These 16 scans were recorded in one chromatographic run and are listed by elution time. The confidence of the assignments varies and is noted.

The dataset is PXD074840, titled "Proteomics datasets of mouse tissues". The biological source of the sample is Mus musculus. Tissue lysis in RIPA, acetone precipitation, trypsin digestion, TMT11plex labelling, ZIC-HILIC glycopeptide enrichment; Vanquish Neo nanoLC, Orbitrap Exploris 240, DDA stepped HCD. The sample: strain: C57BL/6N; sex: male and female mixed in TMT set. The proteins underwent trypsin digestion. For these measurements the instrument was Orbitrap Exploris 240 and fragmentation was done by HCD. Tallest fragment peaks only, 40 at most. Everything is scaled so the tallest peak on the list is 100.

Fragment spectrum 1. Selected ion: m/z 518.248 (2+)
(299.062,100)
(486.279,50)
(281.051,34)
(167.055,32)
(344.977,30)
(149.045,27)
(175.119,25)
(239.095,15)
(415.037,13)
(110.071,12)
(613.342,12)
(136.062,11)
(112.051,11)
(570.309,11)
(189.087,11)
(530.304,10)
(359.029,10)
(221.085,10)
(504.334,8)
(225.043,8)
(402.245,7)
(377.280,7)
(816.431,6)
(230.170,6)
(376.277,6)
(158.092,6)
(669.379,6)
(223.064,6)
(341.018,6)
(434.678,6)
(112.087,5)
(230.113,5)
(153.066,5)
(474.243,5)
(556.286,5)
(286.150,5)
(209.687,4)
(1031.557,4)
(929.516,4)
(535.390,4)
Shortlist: not identified
Precursor neutral mass: 1034.481 Da

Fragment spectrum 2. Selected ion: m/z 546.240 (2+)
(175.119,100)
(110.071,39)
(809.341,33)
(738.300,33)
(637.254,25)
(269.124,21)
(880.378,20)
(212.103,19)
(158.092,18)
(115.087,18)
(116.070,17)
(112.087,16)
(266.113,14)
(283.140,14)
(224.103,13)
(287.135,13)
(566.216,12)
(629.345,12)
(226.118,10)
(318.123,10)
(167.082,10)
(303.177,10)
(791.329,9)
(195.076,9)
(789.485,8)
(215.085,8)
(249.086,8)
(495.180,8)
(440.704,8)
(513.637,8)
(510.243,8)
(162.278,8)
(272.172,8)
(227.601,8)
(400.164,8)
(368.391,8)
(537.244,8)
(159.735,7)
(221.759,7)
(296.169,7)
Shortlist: unidentified
Precursor neutral mass: 1090.465 Da

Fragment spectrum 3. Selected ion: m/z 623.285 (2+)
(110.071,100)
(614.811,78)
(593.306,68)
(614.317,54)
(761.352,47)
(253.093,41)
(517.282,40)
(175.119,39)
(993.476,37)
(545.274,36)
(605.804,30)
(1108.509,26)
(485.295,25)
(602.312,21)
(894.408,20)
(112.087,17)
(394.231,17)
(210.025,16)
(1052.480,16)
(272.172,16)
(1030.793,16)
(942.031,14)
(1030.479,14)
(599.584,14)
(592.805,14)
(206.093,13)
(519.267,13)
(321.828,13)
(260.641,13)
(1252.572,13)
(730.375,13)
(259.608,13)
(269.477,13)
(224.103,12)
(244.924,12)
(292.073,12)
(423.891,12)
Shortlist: no reliable match
Precursor neutral mass: 1244.555 Da

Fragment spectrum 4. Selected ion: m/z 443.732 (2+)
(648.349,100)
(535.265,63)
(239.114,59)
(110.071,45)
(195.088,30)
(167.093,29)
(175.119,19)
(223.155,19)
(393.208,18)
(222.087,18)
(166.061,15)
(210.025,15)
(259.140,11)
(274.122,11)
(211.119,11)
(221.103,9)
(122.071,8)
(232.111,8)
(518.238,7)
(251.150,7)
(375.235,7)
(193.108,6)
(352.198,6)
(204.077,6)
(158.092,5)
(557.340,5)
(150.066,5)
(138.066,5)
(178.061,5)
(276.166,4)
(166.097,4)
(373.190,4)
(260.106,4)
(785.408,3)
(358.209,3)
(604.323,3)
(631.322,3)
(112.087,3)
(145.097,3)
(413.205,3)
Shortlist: no confident match
Precursor neutral mass: 885.449 Da

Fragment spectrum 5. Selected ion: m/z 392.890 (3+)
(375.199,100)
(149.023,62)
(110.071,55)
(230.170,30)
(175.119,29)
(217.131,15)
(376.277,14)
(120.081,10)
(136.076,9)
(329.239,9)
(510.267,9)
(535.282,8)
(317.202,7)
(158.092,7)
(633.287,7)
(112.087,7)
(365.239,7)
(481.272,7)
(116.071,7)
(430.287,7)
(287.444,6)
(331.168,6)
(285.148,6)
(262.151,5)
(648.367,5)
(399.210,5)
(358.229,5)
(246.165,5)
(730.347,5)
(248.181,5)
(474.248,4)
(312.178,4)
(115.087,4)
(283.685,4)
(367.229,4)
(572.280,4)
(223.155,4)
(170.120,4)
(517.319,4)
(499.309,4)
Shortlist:
  [TMT6plex]-SLSAERER | 60%
Precursor neutral mass: 1175.648 Da
Interpreted peaks: 175.12: y1; 317.20: b1; 430.29: b2; 517.32: b3; 158.09: y1-NH3; 572.28: y4-NH3; 730.35: y6-NH3; 499.31: b3-H2O; 112.09: immonium R-NH3; 230.17: whole tag

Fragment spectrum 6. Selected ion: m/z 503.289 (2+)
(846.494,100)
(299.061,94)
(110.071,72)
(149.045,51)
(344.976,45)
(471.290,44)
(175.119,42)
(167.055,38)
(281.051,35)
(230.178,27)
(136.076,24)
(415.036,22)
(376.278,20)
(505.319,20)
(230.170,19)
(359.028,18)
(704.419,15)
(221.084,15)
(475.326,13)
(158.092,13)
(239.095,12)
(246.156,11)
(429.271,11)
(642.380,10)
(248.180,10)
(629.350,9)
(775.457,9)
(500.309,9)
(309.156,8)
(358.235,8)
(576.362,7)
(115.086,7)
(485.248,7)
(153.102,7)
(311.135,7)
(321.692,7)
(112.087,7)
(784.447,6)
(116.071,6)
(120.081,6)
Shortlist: unknown
Precursor neutral mass: 1004.563 Da

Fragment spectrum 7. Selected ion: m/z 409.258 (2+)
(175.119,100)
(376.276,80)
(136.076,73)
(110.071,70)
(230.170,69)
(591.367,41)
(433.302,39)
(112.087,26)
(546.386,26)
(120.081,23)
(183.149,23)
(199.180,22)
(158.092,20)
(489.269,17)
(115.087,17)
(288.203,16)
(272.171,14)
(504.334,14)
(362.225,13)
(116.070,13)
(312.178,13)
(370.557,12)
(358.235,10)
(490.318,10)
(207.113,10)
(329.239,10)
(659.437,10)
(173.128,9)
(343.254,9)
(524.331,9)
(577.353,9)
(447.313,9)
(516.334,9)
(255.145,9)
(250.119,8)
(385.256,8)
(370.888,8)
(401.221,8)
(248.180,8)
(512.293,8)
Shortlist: no peptide assigned
Precursor neutral mass: 816.501 Da

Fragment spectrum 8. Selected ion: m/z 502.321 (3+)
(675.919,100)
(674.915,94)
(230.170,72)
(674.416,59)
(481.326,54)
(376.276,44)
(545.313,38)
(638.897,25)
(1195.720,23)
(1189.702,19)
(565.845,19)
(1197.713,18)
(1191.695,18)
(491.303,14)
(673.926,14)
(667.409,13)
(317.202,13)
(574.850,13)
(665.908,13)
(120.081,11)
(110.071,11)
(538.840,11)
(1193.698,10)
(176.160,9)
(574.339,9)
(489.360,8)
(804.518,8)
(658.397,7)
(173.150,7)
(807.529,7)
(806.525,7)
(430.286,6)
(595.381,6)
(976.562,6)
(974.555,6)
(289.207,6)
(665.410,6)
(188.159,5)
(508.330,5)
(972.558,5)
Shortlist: no peptide assigned
Precursor neutral mass: 1503.941 Da

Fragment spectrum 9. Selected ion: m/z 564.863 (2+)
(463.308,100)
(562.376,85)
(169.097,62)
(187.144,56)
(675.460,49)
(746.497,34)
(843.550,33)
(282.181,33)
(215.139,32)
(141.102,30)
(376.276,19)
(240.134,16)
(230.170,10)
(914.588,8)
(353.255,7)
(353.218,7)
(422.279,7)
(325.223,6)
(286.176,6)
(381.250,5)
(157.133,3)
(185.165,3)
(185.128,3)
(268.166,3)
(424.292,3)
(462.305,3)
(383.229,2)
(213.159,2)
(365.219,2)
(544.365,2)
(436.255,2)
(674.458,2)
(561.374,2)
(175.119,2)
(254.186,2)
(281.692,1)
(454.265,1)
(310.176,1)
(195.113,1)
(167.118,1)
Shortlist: none found
Precursor neutral mass: 1127.711 Da

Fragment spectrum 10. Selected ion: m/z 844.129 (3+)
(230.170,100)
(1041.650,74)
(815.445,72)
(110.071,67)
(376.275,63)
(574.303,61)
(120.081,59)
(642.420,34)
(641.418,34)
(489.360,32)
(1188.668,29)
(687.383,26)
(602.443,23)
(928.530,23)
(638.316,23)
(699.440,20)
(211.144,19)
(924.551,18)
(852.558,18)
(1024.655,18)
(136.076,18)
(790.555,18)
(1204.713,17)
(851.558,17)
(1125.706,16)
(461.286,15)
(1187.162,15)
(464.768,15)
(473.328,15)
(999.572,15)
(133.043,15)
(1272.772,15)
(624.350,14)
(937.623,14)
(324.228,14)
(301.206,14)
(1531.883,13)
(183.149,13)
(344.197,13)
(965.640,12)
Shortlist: not identified
Precursor neutral mass: 2529.365 Da

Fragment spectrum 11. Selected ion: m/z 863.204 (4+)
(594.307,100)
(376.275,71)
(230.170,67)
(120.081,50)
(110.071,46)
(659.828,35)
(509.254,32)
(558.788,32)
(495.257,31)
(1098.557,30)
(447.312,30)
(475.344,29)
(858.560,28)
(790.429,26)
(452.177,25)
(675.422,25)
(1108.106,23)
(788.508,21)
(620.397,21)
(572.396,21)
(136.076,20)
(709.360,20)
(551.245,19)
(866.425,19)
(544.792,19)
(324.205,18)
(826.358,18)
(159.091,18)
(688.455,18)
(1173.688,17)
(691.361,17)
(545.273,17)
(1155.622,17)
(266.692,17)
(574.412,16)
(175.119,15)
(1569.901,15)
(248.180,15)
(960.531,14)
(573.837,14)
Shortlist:
  [TMT6plex]-NYIMDFQVGK[TMT6plex]EFEEDLTGIDDRK[TMT6plex] | 60%
Precursor neutral mass: 3448.787 Da
Interpreted peaks: 376.28: y1; 266.69: y2++; 324.21: y3++; 573.84: y8++; 866.43: b5; 120.08: immonium F; 136.08: immonium Y; 230.17: whole tag

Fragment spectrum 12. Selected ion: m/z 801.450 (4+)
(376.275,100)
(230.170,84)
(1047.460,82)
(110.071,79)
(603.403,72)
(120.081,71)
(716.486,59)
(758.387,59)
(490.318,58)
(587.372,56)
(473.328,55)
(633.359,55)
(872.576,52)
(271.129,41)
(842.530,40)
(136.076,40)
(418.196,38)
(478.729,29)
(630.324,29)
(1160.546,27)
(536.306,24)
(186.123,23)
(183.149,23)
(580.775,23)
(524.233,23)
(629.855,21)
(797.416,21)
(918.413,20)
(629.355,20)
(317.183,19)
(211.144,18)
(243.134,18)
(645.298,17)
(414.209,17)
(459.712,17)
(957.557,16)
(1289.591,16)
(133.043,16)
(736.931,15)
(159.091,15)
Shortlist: no reliable match
Precursor neutral mass: 3201.771 Da
A peptide near this m/z would explain some peaks: [TMT6plex]-GDEVQC[Carbamidomethyl]EIEELGVIINK[TMT6plex], charge 3, m/z 801.77; its peaks: 376.28: y1; 490.32: y2; 603.40: y3; 716.49: y4; 758.39: b5; 872.58: y6; 918.41: b6; 1047.46: b7; 1160.55: b8; 1289.59: b9

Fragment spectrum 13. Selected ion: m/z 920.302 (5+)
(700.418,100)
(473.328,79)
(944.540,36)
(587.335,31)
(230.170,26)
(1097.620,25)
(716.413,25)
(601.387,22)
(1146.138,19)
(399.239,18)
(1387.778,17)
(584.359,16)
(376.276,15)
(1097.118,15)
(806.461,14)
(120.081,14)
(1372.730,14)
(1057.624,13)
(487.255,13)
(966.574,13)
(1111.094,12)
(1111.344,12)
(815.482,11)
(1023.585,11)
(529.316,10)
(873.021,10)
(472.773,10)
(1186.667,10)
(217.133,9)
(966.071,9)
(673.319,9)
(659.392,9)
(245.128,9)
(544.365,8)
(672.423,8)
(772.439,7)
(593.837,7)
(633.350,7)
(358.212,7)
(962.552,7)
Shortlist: none found
Precursor neutral mass: 4596.474 Da

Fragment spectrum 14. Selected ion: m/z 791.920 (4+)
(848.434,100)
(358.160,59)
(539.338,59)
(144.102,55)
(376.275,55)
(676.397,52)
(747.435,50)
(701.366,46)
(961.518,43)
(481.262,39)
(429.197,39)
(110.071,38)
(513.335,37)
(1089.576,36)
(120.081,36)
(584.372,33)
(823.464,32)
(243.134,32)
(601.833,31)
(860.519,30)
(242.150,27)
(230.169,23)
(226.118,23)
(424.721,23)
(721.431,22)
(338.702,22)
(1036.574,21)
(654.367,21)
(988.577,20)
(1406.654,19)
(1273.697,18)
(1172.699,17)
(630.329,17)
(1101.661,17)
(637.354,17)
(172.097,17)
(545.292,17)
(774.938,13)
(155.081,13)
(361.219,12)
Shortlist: unidentified
Precursor neutral mass: 3163.651 Da

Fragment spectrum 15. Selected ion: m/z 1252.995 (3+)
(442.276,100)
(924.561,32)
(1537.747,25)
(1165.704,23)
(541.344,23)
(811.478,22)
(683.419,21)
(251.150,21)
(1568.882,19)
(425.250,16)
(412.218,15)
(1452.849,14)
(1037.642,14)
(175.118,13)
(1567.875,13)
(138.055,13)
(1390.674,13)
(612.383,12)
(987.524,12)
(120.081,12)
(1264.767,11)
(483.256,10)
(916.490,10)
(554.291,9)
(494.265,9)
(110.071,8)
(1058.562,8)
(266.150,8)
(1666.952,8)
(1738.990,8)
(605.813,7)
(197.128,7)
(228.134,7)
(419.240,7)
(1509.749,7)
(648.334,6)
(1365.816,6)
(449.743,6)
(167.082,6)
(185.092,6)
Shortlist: unidentified
Precursor neutral mass: 3755.963 Da

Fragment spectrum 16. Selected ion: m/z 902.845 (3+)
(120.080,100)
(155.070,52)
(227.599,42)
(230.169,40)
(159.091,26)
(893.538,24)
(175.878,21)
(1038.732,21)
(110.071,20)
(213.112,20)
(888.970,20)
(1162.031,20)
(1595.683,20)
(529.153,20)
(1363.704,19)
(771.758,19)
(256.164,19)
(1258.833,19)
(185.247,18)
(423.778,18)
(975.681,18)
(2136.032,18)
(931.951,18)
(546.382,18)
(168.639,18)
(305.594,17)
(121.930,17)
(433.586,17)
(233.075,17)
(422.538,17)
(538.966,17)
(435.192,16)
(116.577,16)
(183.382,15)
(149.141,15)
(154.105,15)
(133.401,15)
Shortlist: none found
Precursor neutral mass: 2705.513 Da